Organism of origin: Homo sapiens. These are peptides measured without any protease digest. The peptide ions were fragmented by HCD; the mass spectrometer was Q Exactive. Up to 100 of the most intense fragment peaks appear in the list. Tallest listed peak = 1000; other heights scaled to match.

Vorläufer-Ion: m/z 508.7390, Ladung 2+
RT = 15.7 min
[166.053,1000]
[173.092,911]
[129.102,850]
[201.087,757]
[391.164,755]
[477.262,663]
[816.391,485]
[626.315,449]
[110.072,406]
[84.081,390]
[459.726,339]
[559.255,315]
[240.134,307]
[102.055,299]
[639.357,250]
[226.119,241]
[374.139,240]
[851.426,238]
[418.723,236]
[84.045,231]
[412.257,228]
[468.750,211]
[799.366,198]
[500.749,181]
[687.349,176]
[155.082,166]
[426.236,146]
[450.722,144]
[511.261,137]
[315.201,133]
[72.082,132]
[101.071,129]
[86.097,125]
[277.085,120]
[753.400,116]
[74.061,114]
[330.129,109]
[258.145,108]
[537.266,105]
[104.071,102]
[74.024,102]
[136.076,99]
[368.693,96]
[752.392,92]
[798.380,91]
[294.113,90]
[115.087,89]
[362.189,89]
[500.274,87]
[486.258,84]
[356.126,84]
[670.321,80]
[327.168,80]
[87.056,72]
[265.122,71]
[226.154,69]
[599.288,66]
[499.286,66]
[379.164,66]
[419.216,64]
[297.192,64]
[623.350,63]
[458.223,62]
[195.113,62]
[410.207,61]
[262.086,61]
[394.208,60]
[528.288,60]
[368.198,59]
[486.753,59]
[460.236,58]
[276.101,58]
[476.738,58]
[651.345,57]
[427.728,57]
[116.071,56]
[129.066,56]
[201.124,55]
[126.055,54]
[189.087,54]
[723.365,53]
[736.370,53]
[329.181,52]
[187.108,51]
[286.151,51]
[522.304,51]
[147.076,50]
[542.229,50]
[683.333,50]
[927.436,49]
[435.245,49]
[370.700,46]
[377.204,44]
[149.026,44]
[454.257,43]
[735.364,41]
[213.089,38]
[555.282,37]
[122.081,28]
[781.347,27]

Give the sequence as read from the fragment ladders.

From precursor m/z 508.7390 and charge 2+, the neutral mass comes to 1015.463 Da.

The y series goes from the C-terminus, and its starting value is water plus a proton (19.018):
y1 166.053: +147.035 = M(+15.99)
y2 294.113: +128.060 = Q
y3 391.164: +97.051 = P
y5 559.255: +168.091 = a gap (could be A + P, in either order)
y6 687.349: +128.094 = K
y7 816.391: +129.042 = E
What remains between the final y ion and the whole peptide (MH+)? 200.08 = a gap (could be A + E, or C + P, in either order)

We read the b series from the N-terminus, starting from a proton (1.007):
b2 201.087: +200.080 = a gap (could be A + E, or C + P, in either order)
b3 330.129: +129.042 = E
b4 458.223: +128.094 = K
b5 555.282: +97.059 = P
b6 626.315: +71.033 = A
b7 723.365: +97.050 = P
b8 851.426: +128.061 = Q
Last b ion to whole peptide (MH+, less water): 147.03 = M(+15.99)

Combined: [gap 200.080]EKPAPQM[Oxidation]. These steps give only the mass of each gap.

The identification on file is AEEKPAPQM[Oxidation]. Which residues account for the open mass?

Gap 200.080 -> AE (200.080)
Whole peptide: calculated 1015.464 Da, measured 1015.463.

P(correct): 0.99
Peaks accounted for: 84.045 = imm E-H2O | 84.081 = imm K-NH3 | 101.071 = imm Q | 102.055 = imm E | 166.053 = y1 | 173.092 = a2 | 201.087 = b2 | 226.119 = int PQ | 226.154 = int KP | 240.134 = int EK-H2O | 258.145 = int EK | 276.101 = y2-H2O | 277.085 = y2-NH3 | 294.113 = y2 | 297.192 = int KPA | 327.168 = y3-CH4SO | 330.129 = b3 | 362.189 = b7^2 | 374.139 = y3-NH3 | 391.164 = y3 | 394.208 = int PAPQ | 426.236 = int EKPA | 458.223 = b4 | 476.738 = precursor-CH4SO^2 | 537.266 = b5-H2O | 542.229 = y5-NH3 | 555.282 = b5 | 559.255 = y5 | 623.350 = y6-CH4SO | 626.315 = b6 | 670.321 = y6-NH3 | 687.349 = y6 | 723.365 = b7 | 752.392 = y7-CH4SO | 798.380 = y7-H2O | 799.366 = y7-NH3 | 816.391 = y7 | 851.426 = b8